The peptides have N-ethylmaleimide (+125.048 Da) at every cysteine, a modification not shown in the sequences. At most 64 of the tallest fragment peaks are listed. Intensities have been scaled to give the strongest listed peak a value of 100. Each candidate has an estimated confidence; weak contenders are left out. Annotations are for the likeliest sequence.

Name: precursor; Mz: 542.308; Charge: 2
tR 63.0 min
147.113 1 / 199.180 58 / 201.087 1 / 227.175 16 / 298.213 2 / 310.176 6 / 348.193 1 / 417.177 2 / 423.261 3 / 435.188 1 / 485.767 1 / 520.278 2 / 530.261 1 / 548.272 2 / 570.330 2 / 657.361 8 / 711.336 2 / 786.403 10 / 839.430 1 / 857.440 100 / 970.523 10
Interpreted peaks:
147.113 y1 +K
310.176 y2 +Y
423.261 y3 +L
570.330 y4 +F
657.361 y5 +S
786.403 y6 +E
857.440 y7 +A
970.523 y8 +I
485.767 y8(2+)
227.175 b2 +LI
298.213 b3 +A
839.430 y7-H2O
199.180 a2
201.087 internal-AE
348.193 internal-SFL
435.188 internal-AESF
Best hit: LIAESFLYK
Assignment confidence: 99%
Mods: none; Formula: C53H82N10O14; Monoisotopic mass: 1082.6012 Da; Explained intensity: 96%; Bonds covered: 8 of 8; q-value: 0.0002; Neutral mass: 1082.601 Da; Order taken from the database: none

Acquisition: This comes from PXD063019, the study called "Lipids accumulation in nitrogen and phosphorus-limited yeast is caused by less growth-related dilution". The study covers Yarrowia lipolytica and Rhodotorula toruloides. The digesting enzyme was trypsin. Acquired with HCD fragmentation.